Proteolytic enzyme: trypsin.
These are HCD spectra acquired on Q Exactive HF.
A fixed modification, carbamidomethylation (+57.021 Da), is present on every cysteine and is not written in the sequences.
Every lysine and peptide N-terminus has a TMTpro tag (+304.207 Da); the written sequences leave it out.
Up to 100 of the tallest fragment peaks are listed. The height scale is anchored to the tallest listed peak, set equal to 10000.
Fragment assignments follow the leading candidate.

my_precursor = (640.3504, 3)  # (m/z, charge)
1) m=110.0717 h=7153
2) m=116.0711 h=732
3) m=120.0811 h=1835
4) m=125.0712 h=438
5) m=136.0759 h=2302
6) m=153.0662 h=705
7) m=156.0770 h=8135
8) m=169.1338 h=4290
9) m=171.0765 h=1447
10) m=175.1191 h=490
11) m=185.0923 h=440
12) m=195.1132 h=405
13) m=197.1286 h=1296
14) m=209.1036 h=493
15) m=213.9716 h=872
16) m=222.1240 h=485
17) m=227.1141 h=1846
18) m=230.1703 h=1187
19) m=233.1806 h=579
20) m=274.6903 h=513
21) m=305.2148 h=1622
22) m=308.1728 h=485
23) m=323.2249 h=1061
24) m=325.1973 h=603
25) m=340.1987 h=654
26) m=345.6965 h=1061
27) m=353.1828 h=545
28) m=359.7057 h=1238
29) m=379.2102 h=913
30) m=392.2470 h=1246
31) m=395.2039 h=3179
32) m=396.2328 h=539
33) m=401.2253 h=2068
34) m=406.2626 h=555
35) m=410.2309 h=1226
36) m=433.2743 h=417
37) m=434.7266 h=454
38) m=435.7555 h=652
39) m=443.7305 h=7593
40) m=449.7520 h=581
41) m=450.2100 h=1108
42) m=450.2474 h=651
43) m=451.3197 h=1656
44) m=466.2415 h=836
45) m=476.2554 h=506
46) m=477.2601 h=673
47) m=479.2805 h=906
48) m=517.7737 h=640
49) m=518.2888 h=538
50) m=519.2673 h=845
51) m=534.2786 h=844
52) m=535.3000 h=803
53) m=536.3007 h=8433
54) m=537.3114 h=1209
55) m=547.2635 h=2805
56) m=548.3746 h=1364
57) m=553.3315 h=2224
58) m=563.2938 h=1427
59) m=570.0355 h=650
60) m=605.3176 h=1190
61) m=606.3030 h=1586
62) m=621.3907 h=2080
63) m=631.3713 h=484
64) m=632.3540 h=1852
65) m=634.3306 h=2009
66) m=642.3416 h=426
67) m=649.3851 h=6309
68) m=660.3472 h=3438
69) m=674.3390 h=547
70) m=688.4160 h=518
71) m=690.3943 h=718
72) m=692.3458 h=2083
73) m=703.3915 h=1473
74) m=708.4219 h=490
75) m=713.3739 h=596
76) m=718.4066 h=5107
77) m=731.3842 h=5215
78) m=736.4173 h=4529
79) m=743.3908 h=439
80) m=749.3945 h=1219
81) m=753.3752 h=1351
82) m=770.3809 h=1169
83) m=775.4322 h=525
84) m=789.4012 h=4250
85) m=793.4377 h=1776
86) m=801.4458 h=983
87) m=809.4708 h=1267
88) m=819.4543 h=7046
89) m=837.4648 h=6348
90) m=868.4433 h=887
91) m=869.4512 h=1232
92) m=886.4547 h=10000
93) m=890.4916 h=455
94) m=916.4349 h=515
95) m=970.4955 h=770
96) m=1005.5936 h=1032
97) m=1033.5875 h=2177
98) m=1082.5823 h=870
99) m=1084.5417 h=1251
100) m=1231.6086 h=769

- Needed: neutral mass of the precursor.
  Applying (m/z − 1.00728) × 3 yields 1918.029 Da.

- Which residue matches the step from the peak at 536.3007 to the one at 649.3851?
  Taking the difference yields 113.0844, in agreement with leucine or isoleucine (L/I), residue mass 113.0841.

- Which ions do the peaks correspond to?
  156.0770 → y(1)
227.1141 → y(2)
340.1987 → y(3)
477.2601 → y(4)
534.2786 → y(5)
605.3176 → y(6)
692.3458 → y(7)
789.4012 → y(8)
395.2039 → y(8) 2+
886.4547 → y(9)
443.7305 → y(9) 2+
1082.5823 → y(11)
392.2470 → b(1)
479.2805 → b(2)
536.3007 → b(3)
649.3851 → b(4)
736.4173 → b(5)
837.4648 → b(6)
1033.5875 → b(8)
209.1036 → y(2)-H2O
674.3390 → y(7)-H2O
868.4433 → y(9)-H2O
434.7266 → y(9)-H2O 2+
518.2888 → b(3)-H2O
631.3713 → b(4)-H2O
718.4066 → b(5)-H2O
819.4543 → b(6)-H2O
621.3907 → a(4)
708.4219 → a(5)
809.4708 → a(6)
1005.5936 → a(8)
169.1338 → internal PV-CO
185.0923 → internal PS
195.1132 → internal PP
197.1286 → internal PV
308.1728 → internal GHL
353.1828 → internal PPSA
379.2102 → internal AGHL
450.2100 → internal PSAGH
547.2635 → internal PPSAGH
563.2938 → internal PSAGHL
110.0717 → Imm-H
305.2148 → cleaved tag

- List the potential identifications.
    SSGLSTPVPPSAGHLAH 0.99

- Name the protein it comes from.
  KN motif and ankyrin repeat domain-containing protein 2 (KANK2, Q63ZY3), residues 171 to 187.

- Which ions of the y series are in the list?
  y1, y2, y3, y4, y5, y6, y7, y8, y9 and y11.

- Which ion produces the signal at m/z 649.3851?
  You are looking at b(4) at m/z 649.3851, which corresponds to the first 4 residues (SSGL), charge 1+.

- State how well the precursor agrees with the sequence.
  The error is +3.2 ppm relative to the theoretical m/z of 640.3484.